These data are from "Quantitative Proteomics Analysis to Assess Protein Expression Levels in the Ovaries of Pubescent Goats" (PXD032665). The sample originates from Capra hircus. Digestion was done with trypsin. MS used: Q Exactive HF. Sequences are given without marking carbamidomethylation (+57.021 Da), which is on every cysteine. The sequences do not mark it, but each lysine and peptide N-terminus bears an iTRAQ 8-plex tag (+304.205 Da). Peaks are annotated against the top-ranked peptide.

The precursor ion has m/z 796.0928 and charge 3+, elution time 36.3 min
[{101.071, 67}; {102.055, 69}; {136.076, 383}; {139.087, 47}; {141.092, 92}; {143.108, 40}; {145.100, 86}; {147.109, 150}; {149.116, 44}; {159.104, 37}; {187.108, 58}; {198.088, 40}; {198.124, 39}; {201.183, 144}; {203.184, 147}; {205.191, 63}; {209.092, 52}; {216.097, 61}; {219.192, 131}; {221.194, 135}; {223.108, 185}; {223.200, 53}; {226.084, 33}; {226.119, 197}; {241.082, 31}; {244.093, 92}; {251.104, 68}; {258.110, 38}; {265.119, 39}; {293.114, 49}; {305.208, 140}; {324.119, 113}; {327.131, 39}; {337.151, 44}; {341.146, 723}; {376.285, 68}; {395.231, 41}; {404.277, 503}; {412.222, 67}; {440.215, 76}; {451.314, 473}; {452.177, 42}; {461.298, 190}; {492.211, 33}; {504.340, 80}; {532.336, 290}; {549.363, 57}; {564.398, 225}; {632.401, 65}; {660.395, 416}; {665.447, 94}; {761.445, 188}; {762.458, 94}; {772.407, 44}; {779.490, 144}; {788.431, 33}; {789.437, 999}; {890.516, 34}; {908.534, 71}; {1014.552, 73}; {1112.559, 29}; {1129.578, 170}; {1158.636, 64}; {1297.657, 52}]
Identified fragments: 451.314: y1 +K, 564.398: y2 +L, 665.447: y3 +T, 779.490: y4 +N, 908.534: y5 +E, 1158.636: y7 +SY, 404.277: b1 +V, 461.298: b2 +G, 532.336: b3 +A, 660.395: b4 +Q, 789.437: b5 +E, 1014.552: b7 +PQ, 1129.578: b8 +D, 762.458: y4-NH3, 890.516: y5-H2O, 772.407: b5-NH3, 1112.559: b8-NH3, 1297.657: b10-H2O, 376.285: a1, 504.340: a3, 632.401: a4, 761.445: a5, 187.108: int. VS, 198.088: int. NT-H2O, 198.124: int. PQ-CO, 216.097: int. NT, 223.108: int. SY-CO, 226.119: int. PQ, 244.093: int. QD, 251.104: int. SY, 258.110: int. QE, 265.119: int. YE-CO, 293.114: int. YE, 341.146: int. PQD, 440.215: int. PQDV, 101.071: Q immonium, 102.055: E immonium, 136.076: Y immonium
Candidates, best first: {"VGAQEPQDVSYENTLK": "near certain"}
Modifications: only the fixed ones
Precursor error: -3.0 ppm
Intensity explained: 78%
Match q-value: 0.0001
Measured neutral mass: 2385.257 Da